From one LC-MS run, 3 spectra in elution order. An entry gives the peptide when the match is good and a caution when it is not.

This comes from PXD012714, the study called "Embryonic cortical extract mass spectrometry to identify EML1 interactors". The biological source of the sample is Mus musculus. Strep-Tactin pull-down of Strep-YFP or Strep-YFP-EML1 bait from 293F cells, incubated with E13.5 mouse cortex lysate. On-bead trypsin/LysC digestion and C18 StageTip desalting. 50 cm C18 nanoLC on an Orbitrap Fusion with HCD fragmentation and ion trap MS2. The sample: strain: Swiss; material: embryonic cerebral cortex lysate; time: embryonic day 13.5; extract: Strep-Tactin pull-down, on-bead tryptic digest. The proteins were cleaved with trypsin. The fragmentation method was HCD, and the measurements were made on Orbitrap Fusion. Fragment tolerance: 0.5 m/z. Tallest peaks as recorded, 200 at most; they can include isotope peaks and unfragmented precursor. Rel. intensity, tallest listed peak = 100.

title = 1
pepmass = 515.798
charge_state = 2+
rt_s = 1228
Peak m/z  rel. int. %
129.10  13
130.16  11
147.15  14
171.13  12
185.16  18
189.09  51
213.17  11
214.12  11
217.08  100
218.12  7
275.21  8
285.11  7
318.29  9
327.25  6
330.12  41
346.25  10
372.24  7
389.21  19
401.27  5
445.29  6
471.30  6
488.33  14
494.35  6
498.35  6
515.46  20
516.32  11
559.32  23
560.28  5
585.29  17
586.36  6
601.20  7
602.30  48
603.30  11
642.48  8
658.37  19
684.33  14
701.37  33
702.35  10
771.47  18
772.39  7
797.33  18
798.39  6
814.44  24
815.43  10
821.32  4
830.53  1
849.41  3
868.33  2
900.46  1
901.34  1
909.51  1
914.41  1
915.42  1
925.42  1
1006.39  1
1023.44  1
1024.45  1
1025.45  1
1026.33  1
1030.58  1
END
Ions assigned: 147.15 is y1; 701.37 is y6; 814.44 is y7; 217.08 is b2; 330.12 is b3; 797.33 is b7; 129.10 is y1-H2O; 372.24 is y3-H2O; 684.33 is y6-NH3; 189.09 is a2; 702.35 is y6 isotope; 798.39 is b7 isotope; 815.43 is y7 isotope
Peptide matches:
  ESLPTLRSK (0.30)
Neutral mass: 1029.581 Da

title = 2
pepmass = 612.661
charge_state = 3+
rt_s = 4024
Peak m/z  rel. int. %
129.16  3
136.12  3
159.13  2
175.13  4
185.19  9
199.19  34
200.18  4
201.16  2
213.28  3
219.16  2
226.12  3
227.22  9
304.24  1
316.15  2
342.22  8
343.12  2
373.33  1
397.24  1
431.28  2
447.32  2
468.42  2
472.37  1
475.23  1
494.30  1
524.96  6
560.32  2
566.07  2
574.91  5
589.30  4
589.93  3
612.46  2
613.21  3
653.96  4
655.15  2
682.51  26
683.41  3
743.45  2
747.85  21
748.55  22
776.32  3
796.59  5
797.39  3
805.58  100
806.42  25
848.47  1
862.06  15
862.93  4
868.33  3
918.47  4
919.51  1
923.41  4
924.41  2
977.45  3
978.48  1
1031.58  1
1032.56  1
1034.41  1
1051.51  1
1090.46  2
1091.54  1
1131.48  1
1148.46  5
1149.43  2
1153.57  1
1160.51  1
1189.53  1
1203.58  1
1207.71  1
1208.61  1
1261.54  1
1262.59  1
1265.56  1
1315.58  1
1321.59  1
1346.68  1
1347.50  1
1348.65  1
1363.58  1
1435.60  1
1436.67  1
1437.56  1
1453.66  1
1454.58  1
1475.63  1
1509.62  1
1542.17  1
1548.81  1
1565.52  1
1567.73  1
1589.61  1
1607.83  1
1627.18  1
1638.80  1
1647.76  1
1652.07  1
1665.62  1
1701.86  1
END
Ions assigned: 175.13 is y1; 1148.46 is y10; 574.91 is y10++; 748.55 is y13++; 136.12 is imm. Y
Peptide matches:
  KVLFSLGGSFLYYADR (0.45)
Neutral mass: 1834.961 Da

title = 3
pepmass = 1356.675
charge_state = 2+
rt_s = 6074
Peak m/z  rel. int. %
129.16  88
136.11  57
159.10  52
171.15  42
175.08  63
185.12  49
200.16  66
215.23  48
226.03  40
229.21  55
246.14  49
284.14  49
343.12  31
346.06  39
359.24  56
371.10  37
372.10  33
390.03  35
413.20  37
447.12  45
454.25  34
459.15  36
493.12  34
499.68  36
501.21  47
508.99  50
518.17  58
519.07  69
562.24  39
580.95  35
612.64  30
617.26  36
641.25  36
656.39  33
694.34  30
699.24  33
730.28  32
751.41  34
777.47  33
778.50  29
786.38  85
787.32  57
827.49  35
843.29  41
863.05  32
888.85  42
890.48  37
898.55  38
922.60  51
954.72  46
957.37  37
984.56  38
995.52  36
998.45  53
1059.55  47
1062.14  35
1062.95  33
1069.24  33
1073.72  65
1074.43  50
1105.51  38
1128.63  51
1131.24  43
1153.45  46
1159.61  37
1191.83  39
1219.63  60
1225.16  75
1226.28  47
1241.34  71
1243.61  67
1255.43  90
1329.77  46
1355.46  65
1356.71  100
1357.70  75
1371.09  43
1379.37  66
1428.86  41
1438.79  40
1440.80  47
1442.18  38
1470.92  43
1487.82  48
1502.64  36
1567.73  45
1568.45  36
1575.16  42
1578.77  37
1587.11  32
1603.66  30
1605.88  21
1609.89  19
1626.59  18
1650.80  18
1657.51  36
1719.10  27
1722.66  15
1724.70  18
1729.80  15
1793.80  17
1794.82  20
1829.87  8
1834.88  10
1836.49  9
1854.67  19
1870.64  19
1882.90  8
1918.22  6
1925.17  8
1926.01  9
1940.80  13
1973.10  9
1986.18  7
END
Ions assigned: no assignments
Peptide matches: no confident match
Neutral mass: 2711.335 Da